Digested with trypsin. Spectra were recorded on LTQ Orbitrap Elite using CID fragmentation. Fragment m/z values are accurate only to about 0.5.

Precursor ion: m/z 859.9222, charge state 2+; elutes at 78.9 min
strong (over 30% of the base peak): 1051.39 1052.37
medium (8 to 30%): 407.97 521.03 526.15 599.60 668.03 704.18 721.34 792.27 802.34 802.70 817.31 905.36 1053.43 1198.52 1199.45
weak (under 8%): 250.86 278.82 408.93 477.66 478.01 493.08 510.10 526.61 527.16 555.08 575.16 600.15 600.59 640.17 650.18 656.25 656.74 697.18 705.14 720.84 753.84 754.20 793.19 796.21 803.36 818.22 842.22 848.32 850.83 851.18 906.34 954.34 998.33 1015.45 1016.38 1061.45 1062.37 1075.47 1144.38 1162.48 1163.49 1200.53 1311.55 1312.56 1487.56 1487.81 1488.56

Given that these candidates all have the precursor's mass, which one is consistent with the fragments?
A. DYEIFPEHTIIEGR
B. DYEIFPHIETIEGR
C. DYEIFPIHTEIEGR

It's B: DYEIFPHIETIEGR. Matched b and y fragment ions: 15 for A, 20 for B and 17 for C.

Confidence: very strong, 99%
Peak labels: a2 = 250.86 | b2 = 278.82 | b3 = 407.97 | b3 isotope = 408.93 | y8++ = 477.66 | a4 = 493.08 | b4 = 521.03 | y9++ = 526.15 | y5 = 575.16 | y10++ = 599.60 | a5 = 640.17 | b5-H2O = 650.18 | y11++ = 656.25 | b5 = 668.03 | y6 = 704.18 | y6 isotope = 705.14 | y12++ = 721.34 | y13++ = 802.34 | y7 = 817.31 | y7 isotope = 818.22 | precursor-H2O++ = 850.83 | y8 = 954.34 | b8 = 1015.45 | y9 = 1051.39 | y9 isotope = 1052.37 | b9 = 1144.38 | y10 = 1198.52 | y10 isotope = 1199.45 | y11 = 1311.55 | b12 = 1487.56